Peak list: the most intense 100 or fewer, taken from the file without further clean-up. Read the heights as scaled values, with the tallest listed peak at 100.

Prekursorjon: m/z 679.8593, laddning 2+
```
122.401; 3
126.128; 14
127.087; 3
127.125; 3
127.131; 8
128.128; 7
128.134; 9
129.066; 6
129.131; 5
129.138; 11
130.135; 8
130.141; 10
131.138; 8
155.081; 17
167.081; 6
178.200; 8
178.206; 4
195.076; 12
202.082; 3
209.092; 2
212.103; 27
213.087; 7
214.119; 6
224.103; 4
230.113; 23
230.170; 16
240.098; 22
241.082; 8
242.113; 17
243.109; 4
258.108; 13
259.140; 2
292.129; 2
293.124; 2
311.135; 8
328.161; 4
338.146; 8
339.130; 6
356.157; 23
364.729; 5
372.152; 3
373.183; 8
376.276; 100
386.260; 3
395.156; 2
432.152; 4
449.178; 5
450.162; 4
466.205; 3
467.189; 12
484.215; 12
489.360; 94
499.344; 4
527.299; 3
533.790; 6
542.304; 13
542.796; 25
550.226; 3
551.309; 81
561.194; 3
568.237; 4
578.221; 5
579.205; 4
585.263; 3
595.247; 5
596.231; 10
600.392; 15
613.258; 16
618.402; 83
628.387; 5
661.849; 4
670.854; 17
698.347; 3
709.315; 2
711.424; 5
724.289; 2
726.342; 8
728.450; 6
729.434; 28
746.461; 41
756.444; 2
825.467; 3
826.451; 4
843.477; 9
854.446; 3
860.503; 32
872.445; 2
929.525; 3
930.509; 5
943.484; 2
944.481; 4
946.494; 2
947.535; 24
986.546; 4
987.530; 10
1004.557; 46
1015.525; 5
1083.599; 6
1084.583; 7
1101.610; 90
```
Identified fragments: 126.13: tag reporter; 127.09: PG-CO internal; 127.13: tag reporter; 127.13: tag reporter; 128.13: tag reporter; 128.13: tag reporter; 129.13: tag reporter; 129.14: tag reporter; 130.14: tag reporter; 130.14: tag reporter; 131.14: tag reporter; 155.08: PG internal; 202.08: SN internal; 224.10: PGS-H2O internal; 230.11: a2; 230.17: intact tag; 240.10: b2-H2O; 241.08: b2-NH3; 242.11: PGS internal; 243.11: NQ internal; 258.11: b2; 356.16: PGSN internal; 372.15: NQE internal; 376.28: y1; 395.16: b4-NH3; 484.22: PGSNQ internal; 489.36: y2; 542.30: y8-H2O++; 542.80: y8-NH3++; 551.31: y8++; 585.26: a6; 595.25: b6-H2O; 596.23: b6-NH3; 600.39: y3-H2O; 613.26: b6; 618.40: y3; 670.85: precursor-H2O++; 724.29: b7-NH3; 728.45: y4-H2O; 729.43: y4-NH3; 746.46: y4; 843.48: y5-NH3; 860.50: y5; 929.53: y6-H2O; 930.51: y6-NH3; 947.54: y6; 986.55: y7-H2O; 987.53: y7-NH3; 1004.56: y7; 1083.60: y8-H2O; 1084.58: y8-NH3; 1101.61: y8
Possible sequences:
- QEPGSNQEIK(tmt) 0.99
PTMs: a TMT 6/10/11-plex tag on K10 | Chemical formula: C54[13C]4H96N15[15N]O21 | Calculated mass: 1357.7040 Da | Error: -0.0 ppm | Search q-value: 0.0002 | Precursor neutral mass: 1357.704 Da

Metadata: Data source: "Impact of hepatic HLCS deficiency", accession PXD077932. The biological source of the sample is Mus musculus. Recorded for this sample: run type: fraction series; material: liver; genotype: Hlcs floxed; time: 24 h fasted; tmt mix: eGFP-injected control and iCre-injected Hlcs liver knockout; fraction: 19. The enzyme used for digestion was trypsin. The peptide ions were fragmented by HCD; the mass spectrometer was Orbitrap Fusion Lumos.